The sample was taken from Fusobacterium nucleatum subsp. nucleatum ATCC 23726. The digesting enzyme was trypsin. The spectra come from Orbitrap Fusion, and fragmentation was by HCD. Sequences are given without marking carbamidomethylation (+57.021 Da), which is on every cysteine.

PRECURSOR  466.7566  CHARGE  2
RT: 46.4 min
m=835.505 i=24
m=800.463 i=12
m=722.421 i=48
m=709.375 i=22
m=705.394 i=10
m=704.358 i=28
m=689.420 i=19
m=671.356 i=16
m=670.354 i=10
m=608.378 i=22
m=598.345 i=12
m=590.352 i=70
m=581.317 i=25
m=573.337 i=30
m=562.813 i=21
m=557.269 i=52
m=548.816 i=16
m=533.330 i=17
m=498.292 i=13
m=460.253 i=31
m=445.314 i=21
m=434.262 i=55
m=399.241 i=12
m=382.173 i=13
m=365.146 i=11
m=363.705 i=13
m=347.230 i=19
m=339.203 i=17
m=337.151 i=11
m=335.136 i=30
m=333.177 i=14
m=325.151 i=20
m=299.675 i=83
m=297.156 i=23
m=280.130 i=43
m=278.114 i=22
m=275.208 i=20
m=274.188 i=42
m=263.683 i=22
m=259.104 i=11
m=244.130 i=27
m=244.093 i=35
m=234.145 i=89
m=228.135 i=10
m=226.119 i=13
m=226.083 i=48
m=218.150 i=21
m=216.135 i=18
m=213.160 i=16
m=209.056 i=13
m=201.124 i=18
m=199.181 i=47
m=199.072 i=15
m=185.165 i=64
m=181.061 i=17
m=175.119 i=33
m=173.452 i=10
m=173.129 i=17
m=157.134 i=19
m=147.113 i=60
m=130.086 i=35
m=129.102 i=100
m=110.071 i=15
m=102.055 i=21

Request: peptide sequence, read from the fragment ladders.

With m/z 466.7566 and charge 2+, the precursor has a neutral mass of 931.499 Da.

Series: y; read from: C-terminus; start: water plus a proton (19.018):
y1 147.113: +128.095 = K
y2 234.145: +87.032 = S
y3 347.230: +113.085 = L/I
y4 434.262: +87.032 = S
y5 533.330: +99.068 = V
y6 590.352: +57.022 = G
y7 689.420: +99.068 = V
Taking the last y ion from MH+ leaves 243.09 = a gap (could be D + Q, or E + N, or G + W, in either order)

The steps fix [243.09 Da]VGVSLSK, where a mass stands for residues that they leave open. L stands for leucine or isoleucine, which have the same mass.

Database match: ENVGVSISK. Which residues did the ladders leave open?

The gap of 243.09 is EN, calculated 243.086.
The peptide's calculated mass is 931.497 Da.

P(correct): 99%
Fragment matches:
ion	m/z
a1	102.055
y1-H2O	129.102
y1-NH3	130.086
y1	147.113
y2-H2O	216.135
b2-H2O	226.083
int. GVS-H2O	226.119
y2	234.145
b2	244.093
int. GVS	244.130
b3-H2O	325.151
y3	347.230
b4-H2O	382.173
y4	434.262
y5	533.330
y6	590.352
y7	689.420